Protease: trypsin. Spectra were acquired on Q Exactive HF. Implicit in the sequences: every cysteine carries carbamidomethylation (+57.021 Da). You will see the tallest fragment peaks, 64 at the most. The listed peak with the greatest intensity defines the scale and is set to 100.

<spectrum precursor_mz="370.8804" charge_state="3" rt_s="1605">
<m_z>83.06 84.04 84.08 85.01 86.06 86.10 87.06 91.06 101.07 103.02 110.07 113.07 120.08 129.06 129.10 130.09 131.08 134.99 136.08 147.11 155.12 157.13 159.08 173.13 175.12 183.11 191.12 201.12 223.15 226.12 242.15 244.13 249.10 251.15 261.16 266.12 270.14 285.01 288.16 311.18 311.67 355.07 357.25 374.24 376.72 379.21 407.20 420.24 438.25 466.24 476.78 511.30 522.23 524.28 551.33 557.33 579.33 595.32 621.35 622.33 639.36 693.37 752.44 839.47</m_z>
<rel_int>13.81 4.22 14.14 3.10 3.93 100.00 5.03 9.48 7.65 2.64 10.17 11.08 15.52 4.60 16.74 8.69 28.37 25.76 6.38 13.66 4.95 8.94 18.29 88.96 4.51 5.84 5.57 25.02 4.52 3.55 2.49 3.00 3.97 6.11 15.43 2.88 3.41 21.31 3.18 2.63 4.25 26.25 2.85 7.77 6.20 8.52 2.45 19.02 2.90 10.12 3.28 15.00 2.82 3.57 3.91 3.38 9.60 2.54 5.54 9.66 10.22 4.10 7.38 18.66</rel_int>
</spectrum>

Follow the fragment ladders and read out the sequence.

A precursor at m/z 370.8804 with charge 3+ means a neutral mass of 1109.619 Da.

Reading the y ions from the C-terminus, with water plus a proton (19.018) as the start:
y1 147.11: +128.09 = K
y2 261.16: +114.05 = N
y3 374.24: +113.08 = L/I
y4 511.30: +137.06 = H
y5 639.36: +128.06 = Q
y6 752.44: +113.08 = L/I
y7 839.47: +87.03 = S
Gap between the last y ion and the whole peptide (MH+): 271.16 = a gap of unknown composition

These singly charged ions give only part of the sequence: [271.16]SLQHLNK. Each L may be isoleucine.

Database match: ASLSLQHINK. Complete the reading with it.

ASL weighs 271.153, for the gap of 271.16.
Calculated mass 1109.619 Da; observed 1109.619 Da.

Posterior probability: 0.99
Peak labels: 84.04 -> imm. Q-NH3, 84.08 -> imm. K-NH3, 86.10 -> imm. L/I, 87.06 -> imm. N, 101.07 -> imm. Q, 110.07 -> imm. H, 129.10 -> y1-H2O, 130.09 -> y1-NH3, 131.08 -> y2++, 147.11 -> y1, 159.08 -> b2, 173.13 -> int SL-CO, 183.11 -> int SL-H2O, 201.12 -> int SL, 223.15 -> int HI-CO, 242.15 -> int LQ, 244.13 -> y2-NH3, 251.15 -> int HI, 261.16 -> y2, 266.12 -> int QH, 270.14 -> int SLS-H2O, 288.16 -> int SLS, 311.67 -> y5-NH3++, 374.24 -> y3, 376.72 -> y6++, 379.21 -> int LQH, 420.24 -> y7++, 466.24 -> int SLQH, 476.78 -> y8++, 511.30 -> y4, 622.33 -> y5-NH3, 639.36 -> y5, 752.44 -> y6, 839.47 -> y7